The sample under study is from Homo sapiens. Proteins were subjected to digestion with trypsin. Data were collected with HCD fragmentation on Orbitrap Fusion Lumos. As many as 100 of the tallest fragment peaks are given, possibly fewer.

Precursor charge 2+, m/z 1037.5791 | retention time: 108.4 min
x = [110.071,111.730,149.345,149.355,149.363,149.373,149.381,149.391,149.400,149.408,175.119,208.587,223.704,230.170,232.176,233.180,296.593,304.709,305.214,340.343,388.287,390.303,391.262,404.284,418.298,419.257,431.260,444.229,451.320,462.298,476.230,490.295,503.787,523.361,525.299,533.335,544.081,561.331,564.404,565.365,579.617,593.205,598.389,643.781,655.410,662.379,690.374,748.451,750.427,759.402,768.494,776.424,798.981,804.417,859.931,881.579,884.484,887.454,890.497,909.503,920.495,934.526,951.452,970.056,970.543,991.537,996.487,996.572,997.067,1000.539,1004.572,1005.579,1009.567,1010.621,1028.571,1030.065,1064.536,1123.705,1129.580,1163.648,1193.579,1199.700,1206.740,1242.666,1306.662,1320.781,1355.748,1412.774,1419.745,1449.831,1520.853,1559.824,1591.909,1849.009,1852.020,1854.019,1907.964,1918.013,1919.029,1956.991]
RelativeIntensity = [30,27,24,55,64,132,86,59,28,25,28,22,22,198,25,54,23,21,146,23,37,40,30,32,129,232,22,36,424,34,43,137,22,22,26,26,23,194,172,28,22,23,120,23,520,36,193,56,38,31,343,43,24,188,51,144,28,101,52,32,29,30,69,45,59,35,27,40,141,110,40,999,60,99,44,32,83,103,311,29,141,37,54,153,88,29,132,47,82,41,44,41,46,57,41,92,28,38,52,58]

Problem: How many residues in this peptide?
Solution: Length: 13 residues.

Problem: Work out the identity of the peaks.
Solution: 451.320 = y1 +K(+304.21) | 598.389 = y2 +F | 655.410 = y3 +G | 768.494 = y4 +L | 881.579 = y5 +I | 1010.621 = y6 +E | 1123.705 = y7 +L | 419.257 = b1 +(+304.21)-N | 490.295 = b2 +A | 561.331 = b3 +A | 690.374 = b4 +E | 804.417 = b5 +N | 951.452 = b6 +M(+15.99) | 1064.536 = b7 +L | 1193.579 = b8 +E | 1306.662 = b9 +I | 1419.745 = b10 +L | 1206.740 = y8-CH4SO | 1320.781 = y9-CH4SO | 1449.831 = y10-CH4SO | 1591.909 = y12-CH4SO | 887.454 = b6-CH4SO | 1000.539 = b7-CH4SO | 1129.580 = b8-CH4SO | 1242.666 = b9-CH4SO | 1355.748 = b10-CH4SO | 1412.774 = b11-CH4SO | 391.262 = a1 | 462.298 = a2 | 533.335 = a3 | 662.379 = a4 | 776.424 = a5 | 1005.579 = prec-CH4SO^2 | 1028.571 = prec-H2O^2 | 305.214 = cleaved tag

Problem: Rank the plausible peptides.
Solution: {"(+304.21)-NAAENM(+15.99)LEILGFK(+304.21)": "99%"}

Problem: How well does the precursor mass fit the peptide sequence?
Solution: Calc. m/z 1037.5786, error +0.5 ppm.